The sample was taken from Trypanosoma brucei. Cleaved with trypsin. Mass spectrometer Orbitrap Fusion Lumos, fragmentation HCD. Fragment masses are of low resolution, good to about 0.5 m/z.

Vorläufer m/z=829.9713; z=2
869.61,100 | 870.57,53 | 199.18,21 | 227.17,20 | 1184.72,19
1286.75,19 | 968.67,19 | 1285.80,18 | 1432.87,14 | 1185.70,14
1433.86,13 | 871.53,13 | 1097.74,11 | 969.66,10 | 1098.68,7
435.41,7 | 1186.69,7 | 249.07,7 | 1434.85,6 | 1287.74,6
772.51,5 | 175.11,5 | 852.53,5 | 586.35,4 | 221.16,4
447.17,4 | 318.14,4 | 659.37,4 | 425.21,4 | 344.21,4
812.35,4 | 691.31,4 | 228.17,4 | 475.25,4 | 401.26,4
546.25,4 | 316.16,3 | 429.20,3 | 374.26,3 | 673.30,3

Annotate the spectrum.
175.11 -> y1 +R, 401.26 -> y3 +LL, 586.35 -> y5 +GQ, 869.61 -> y7 +PW, 435.41 -> y7²⁺, 968.67 -> y8 +V, 1097.74 -> y9 +E, 1184.72 -> y10 +S, 1285.80 -> y11 +T, 1432.87 -> y12 +F, 227.17 -> b2 +LL, 374.26 -> b3 +F, 475.25 -> b4 +T, 691.31 -> b6 +SE, 852.53 -> y7-NH3, 673.30 -> b6-H2O, 199.18 -> a2, 870.57 -> y7 M+1, 969.66 -> y8 M+1, 1098.68 -> y9 M+1, 1185.70 -> y10 M+1, 1433.86 -> y12 M+1

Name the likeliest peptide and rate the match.
LLFTSEVPWGQLLR [firm]

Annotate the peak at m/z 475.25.
The m/z 475.25 peak is b4, meaning the first 4 residues (LLFT), charge 1+.